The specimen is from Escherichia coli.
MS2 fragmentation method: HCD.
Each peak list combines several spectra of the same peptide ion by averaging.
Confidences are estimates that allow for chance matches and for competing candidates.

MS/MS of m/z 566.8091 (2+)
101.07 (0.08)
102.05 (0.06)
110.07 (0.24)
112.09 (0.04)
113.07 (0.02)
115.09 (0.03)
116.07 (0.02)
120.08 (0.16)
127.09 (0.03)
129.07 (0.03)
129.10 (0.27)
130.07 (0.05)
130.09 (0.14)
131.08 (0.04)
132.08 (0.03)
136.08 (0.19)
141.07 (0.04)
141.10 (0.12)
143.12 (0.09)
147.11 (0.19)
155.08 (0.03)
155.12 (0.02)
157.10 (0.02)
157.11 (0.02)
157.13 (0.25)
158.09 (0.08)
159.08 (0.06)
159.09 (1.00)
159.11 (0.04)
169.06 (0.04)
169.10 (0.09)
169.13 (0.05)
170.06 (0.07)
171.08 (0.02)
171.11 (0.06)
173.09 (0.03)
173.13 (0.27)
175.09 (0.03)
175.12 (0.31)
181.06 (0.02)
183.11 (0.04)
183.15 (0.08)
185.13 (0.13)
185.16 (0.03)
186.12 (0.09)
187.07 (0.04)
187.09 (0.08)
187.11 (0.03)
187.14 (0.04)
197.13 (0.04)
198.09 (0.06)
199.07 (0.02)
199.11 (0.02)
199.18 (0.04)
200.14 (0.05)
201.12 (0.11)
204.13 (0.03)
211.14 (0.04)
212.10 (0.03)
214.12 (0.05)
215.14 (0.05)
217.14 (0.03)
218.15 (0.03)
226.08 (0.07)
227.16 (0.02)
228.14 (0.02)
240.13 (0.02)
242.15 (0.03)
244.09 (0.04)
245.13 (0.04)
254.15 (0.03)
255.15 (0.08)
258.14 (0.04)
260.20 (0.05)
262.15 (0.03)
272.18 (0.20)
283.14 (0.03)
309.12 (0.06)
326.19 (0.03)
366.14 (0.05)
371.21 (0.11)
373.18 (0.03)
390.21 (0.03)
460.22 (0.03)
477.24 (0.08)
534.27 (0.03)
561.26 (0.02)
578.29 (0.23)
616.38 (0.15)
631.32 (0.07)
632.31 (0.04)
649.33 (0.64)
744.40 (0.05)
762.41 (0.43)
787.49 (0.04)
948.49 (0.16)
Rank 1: ALWLATSQSR
Conf.: confident, 99%
Intensity explained: 46%; Bond coverage: 8 of 9; Protein: Uncharacterized protein YncE (yncE, P76116); Protein's organism: Escherichia coli
Peak identities:
* 175.12 = y1 +R
* 262.15 = y2 +S
* 390.21 = y3 +Q
* 477.24 = y4 +S
* 578.29 = y5 +T
* 649.33 = y6 +A
* 762.41 = y7 +L
* 948.49 = y8 +W
* 185.13 = b2 +AL
* 371.21 = b3 +W
* 157.11 = y1-H2O
* 158.09 = y1-NH3
* 245.13 = y2-NH3
* 373.18 = y3-NH3
* 460.22 = y4-NH3
* 561.26 = y5-NH3
* 631.32 = y6-H2O
* 632.31 = y6-NH3
* 744.40 = y7-H2O
* 157.13 = a2
* 155.08 = internal AT-H2O
* 173.09 = internal AT
* 101.07 = imm. Q
* 112.09 = imm. R-NH3
* 159.09 = imm. W